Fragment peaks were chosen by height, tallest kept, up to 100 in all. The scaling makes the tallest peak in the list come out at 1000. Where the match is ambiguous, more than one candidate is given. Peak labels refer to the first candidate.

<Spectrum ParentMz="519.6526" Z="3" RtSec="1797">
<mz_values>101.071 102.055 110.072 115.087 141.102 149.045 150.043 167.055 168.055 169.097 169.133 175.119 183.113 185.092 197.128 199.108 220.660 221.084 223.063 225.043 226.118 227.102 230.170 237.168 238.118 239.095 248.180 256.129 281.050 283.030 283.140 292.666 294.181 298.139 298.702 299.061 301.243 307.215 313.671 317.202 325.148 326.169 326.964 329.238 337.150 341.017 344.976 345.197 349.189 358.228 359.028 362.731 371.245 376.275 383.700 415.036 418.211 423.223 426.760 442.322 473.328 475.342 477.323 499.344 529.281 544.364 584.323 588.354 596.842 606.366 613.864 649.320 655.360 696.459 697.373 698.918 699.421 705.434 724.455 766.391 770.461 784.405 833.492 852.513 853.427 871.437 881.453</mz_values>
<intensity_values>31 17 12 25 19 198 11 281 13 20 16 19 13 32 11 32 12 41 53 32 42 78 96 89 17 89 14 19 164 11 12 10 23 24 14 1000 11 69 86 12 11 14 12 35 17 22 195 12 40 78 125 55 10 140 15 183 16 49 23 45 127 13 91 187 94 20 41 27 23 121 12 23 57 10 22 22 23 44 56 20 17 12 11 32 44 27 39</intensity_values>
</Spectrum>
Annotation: 376.275 (y(1) +K[TMT6plex]), 477.323 (y(2) +T), 606.366 (y(3) +E), 705.434 (y(4) +V), 833.492 (y(5) +Q), 329.238 (b(1) +[TMT6plex]-V), 442.322 (b(2) +L), 499.344 (b(3) +G), 724.455 (b(5) +PQ), 852.513 (b(6) +Q), 588.354 (y(3)-H2O), 301.243 (a(1)), 696.459 (a(5)), 101.071 (imm(Q)), 102.055 (imm(E)), 230.170 (tag ion)
Interpretation: [TMT6plex]-VLGPQQVETK[TMT6plex]
How sure: 99%
Theoretical neutral mass: 1555.9339 Da
Error: +1.3 ppm
Explained intensity: 19%
Bond coverage: 8 of 9
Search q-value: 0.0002
Neutral mass: 1555.936 Da
Order not fixed by the main ion series: P4-Q5

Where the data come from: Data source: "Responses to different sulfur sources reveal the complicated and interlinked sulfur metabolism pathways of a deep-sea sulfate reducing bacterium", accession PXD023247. Material from Oceanidesulfovibrio marinus was analysed. Sample conditions: run type: fraction series; strain: CS1; material: cells. Digestion protease: trypsin. Mass spectrometer Q Exactive Plus, fragmentation HCD.